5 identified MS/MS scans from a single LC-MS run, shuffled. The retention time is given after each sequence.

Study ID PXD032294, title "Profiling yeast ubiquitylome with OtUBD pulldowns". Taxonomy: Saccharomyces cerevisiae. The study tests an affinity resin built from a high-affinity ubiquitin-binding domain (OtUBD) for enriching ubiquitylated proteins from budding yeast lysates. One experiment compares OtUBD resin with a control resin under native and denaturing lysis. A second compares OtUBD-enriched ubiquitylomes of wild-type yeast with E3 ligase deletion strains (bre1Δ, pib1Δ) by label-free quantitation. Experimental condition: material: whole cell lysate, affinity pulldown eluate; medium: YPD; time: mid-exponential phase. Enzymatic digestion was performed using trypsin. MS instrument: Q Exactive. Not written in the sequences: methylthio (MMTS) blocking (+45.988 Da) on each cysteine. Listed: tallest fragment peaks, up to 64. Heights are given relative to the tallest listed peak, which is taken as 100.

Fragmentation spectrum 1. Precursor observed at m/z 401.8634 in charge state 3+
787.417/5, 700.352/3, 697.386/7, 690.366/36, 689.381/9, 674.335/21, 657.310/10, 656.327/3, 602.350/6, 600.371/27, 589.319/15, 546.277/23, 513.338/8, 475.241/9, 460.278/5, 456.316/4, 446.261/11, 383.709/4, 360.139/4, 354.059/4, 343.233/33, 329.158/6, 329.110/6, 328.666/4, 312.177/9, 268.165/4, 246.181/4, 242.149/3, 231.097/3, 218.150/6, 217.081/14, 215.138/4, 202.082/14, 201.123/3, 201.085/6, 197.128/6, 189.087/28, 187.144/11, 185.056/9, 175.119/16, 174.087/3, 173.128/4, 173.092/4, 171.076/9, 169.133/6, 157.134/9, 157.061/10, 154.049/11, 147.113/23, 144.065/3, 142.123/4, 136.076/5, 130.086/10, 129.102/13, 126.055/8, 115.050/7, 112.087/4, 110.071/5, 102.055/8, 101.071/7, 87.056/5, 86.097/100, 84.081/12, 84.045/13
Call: SEEAIQAYHR (almost certain)
Labelled peaks:
787.417/5 y6+, 700.352/3 n/a, 697.386/7 n/a, 690.366/36 n/a, 689.381/9 n/a, 674.335/21 y5+, 657.310/10 y5-NH3+, 656.327/3 n/a, 602.350/6 n/a, 600.371/27 n/a, 589.319/15 n/a, 546.277/23 y4+, 513.338/8 n/a, 475.241/9 y3+, 460.278/5 n/a, 456.316/4 n/a, 446.261/11 n/a, 383.709/4 n/a, 360.139/4 n/a, 354.059/4 n/a, 343.233/33 n/a, 329.158/6 y5-NH3++, 329.110/6 n/a, 328.666/4 n/a, 312.177/9 y2+, 268.165/4 n/a, 246.181/4 n/a, 242.149/3 n/a, 231.097/3 n/a, 218.150/6 n/a, 217.081/14 b2+, 215.138/4 n/a, 202.082/14 n/a, 201.123/3 n/a, 201.085/6 n/a, 197.128/6 n/a, 189.087/28 a2+, 187.144/11 n/a, 185.056/9 n/a, 175.119/16 y1+, 174.087/3 n/a, 173.128/4 n/a, 173.092/4 n/a, 171.076/9 n/a, 169.133/6 n/a, 157.134/9 n/a, 157.061/10 n/a, 154.049/11 n/a, 147.113/23 n/a, 144.065/3 n/a, 142.123/4 n/a, 136.076/5 Y immonium, 130.086/10 n/a, 129.102/13 n/a, 126.055/8 n/a, 115.050/7 n/a, 112.087/4 R-NH3 immonium, 110.071/5 H immonium, 102.055/8 E immonium, 101.071/7 Q immonium, 87.056/5 n/a, 86.097/100 L/I immonium, 84.081/12 n/a, 84.045/13 E-H2O immonium
Probable co-eluting peptide: SNSGLPVK, charge 2, m/z 401.23; its peaks: y1+ 147.113, b2+ 202.082, y2+ 246.181, y3+ 343.233, y4+ 456.316, y5+ 513.338, y6+ 600.371
Recorded at 42.3 min

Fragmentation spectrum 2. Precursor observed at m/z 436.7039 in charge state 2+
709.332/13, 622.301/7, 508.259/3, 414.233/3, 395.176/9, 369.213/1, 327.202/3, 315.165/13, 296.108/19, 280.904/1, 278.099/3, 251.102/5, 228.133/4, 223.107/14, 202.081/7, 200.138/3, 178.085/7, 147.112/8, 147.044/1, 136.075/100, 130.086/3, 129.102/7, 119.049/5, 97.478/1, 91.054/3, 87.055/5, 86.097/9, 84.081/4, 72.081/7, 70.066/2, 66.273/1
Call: YSNLVCK (almost certain)
Labelled peaks:
709.332/13 y6+, 622.301/7 y5+, 508.259/3 y4+, 414.233/3 internal SNLV, 395.176/9 y3+, 369.213/1 n/a, 327.202/3 internal NLV, 315.165/13 internal SNL, 296.108/19 y2+, 280.904/1 n/a, 278.099/3 y2-H2O+, 251.102/5 b2+, 228.133/4 internal NL, 223.107/14 a2+, 202.081/7 internal SN, 200.138/3 internal NL-CO, 178.085/7 n/a, 147.112/8 y1+, 147.044/1 n/a, 136.075/100 Y immonium, 130.086/3 y1-NH3+, 129.102/7 y1-H2O+, 119.049/5 n/a, 97.478/1 n/a, 91.054/3 n/a, 87.055/5 N immonium, 86.097/9 L/I immonium, 84.081/4 K-NH3 immonium, 72.081/7 V immonium, 70.066/2 n/a, 66.273/1 n/a
Recorded at 70.2 min

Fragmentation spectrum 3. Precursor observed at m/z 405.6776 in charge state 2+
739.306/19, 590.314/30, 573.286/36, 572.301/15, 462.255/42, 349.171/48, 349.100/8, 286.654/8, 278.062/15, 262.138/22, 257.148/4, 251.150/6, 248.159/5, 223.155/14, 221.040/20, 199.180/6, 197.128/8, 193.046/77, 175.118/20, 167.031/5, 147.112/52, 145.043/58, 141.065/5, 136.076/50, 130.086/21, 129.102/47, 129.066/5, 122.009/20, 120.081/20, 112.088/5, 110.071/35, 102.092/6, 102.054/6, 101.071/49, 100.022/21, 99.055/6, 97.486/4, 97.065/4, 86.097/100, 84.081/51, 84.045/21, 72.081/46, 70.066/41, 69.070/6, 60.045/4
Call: ACQISDK (almost certain)
Labelled peaks:
739.306/19 y6+, 590.314/30 y5+, 573.286/36 y5-NH3+, 572.301/15 y5-H2O+, 462.255/42 y4+, 349.171/48 y3+, 349.100/8 b3+, 286.654/8 y5-H2O++, 278.062/15 internal CQ, 262.138/22 y2+, 257.148/4 n/a, 251.150/6 n/a, 248.159/5 n/a, 223.155/14 n/a, 221.040/20 b2+, 199.180/6 n/a, 197.128/8 n/a, 193.046/77 a2+, 175.118/20 n/a, 167.031/5 n/a, 147.112/52 y1+, 145.043/58 n/a, 141.065/5 n/a, 136.076/50 n/a, 130.086/21 y1-NH3+, 129.102/47 y1-H2O+, 129.066/5 n/a, 122.009/20 n/a, 120.081/20 n/a, 112.088/5 n/a, 110.071/35 n/a, 102.092/6 n/a, 102.054/6 n/a, 101.071/49 Q immonium, 100.022/21 n/a, 99.055/6 n/a, 97.486/4 n/a, 97.065/4 n/a, 86.097/100 L/I immonium, 84.081/51 K-NH3 immonium, 84.045/21 Q-NH3 immonium, 72.081/46 n/a, 70.066/41 n/a, 69.070/6 n/a, 60.045/4 S immonium
Recorded at 44.5 min

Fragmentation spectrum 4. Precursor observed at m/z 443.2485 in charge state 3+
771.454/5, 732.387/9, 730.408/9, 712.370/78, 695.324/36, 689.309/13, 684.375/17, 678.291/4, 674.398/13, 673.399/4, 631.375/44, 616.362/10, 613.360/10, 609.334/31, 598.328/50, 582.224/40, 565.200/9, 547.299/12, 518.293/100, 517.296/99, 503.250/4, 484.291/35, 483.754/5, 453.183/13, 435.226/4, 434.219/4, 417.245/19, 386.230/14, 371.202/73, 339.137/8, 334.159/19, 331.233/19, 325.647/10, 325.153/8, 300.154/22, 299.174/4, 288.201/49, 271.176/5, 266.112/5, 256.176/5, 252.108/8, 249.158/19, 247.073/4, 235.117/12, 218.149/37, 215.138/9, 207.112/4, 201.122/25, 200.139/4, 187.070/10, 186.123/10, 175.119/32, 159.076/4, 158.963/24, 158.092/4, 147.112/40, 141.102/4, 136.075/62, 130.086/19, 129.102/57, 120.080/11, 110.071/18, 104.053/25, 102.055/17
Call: RVDLNNVGEIAK (almost certain)
Labelled peaks:
771.454/5 n/a, 732.387/9 n/a, 730.408/9 y7+, 712.370/78 b6+, 695.324/36 n/a, 689.309/13 n/a, 684.375/17 a6+, 678.291/4 n/a, 674.398/13 n/a, 673.399/4 n/a, 631.375/44 n/a, 616.362/10 y6+, 613.360/10 n/a, 609.334/31 n/a, 598.328/50 b5+, 582.224/40 n/a, 565.200/9 n/a, 547.299/12 n/a, 518.293/100 n/a, 517.296/99 y5+, 503.250/4 n/a, 484.291/35 b4+, 483.754/5 n/a, 453.183/13 n/a, 435.226/4 n/a, 434.219/4 n/a, 417.245/19 n/a, 386.230/14 n/a, 371.202/73 b3+, 339.137/8 n/a, 334.159/19 n/a, 331.233/19 y3+, 325.647/10 n/a, 325.153/8 n/a, 300.154/22 internal GEI, 299.174/4 n/a, 288.201/49 n/a, 271.176/5 n/a, 266.112/5 n/a, 256.176/5 b2+, 252.108/8 n/a, 249.158/19 n/a, 247.073/4 n/a, 235.117/12 n/a, 218.149/37 y2+, 215.138/9 n/a, 207.112/4 n/a, 201.122/25 y2-NH3+, 200.139/4 y2-H2O+, 187.070/10 n/a, 186.123/10 n/a, 175.119/32 n/a, 159.076/4 n/a, 158.963/24 n/a, 158.092/4 n/a, 147.112/40 y1+, 141.102/4 n/a, 136.075/62 n/a, 130.086/19 y1-NH3+, 129.102/57 y1-H2O+, 120.080/11 b2-NH3++, 110.071/18 n/a, 104.053/25 n/a, 102.055/17 E immonium
Recorded at 76.6 min

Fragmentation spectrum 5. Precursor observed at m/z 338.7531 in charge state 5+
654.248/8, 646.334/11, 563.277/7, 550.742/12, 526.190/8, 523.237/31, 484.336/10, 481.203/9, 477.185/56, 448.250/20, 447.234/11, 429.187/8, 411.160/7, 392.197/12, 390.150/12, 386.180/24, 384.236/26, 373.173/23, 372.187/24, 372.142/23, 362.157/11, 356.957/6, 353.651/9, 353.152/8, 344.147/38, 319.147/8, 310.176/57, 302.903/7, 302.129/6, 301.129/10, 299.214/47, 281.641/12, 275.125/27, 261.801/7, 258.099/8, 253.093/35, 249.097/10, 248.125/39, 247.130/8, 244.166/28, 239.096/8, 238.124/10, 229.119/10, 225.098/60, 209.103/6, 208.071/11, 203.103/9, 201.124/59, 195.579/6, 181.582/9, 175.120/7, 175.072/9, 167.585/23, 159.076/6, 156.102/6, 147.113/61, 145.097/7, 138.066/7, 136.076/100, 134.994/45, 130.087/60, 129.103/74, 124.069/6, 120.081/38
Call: SHHDIDSDHAQHYK (almost certain)
Labelled peaks:
654.248/8 n/a, 646.334/11 y5+, 563.277/7 n/a, 550.742/12 y9++, 526.190/8 n/a, 523.237/31 n/a, 484.336/10 n/a, 481.203/9 internal HDID, 477.185/56 b4+, 448.250/20 n/a, 447.234/11 y3+, 429.187/8 internal QHY, 411.160/7 internal SDHA, 392.197/12 y6++, 390.150/12 internal HHD, 386.180/24 n/a, 384.236/26 n/a, 373.173/23 n/a, 372.187/24 n/a, 372.142/23 n/a, 362.157/11 b3+, 356.957/6 n/a, 353.651/9 n/a, 353.152/8 b6++, 344.147/38 b3-H2O+, 319.147/8 n/a, 310.176/57 y2+, 302.903/7 n/a, 302.129/6 n/a, 301.129/10 n/a, 299.214/47 n/a, 281.641/12 n/a, 275.125/27 n/a, 261.801/7 y6+++, 258.099/8 n/a, 253.093/35 n/a, 249.097/10 n/a, 248.125/39 n/a, 247.130/8 n/a, 244.166/28 n/a, 239.096/8 b4++, 238.124/10 n/a, 229.119/10 n/a, 225.098/60 b2+, 209.103/6 n/a, 208.071/11 n/a, 203.103/9 n/a, 201.124/59 n/a, 195.579/6 n/a, 181.582/9 b3++, 175.120/7 n/a, 175.072/9 n/a, 167.585/23 n/a, 159.076/6 n/a, 156.102/6 n/a, 147.113/61 y1+, 145.097/7 n/a, 138.066/7 n/a, 136.076/100 Y immonium, 134.994/45 n/a, 130.087/60 y1-NH3+, 129.103/74 y1-H2O+, 124.069/6 n/a, 120.081/38 n/a
Recorded at 24.1 min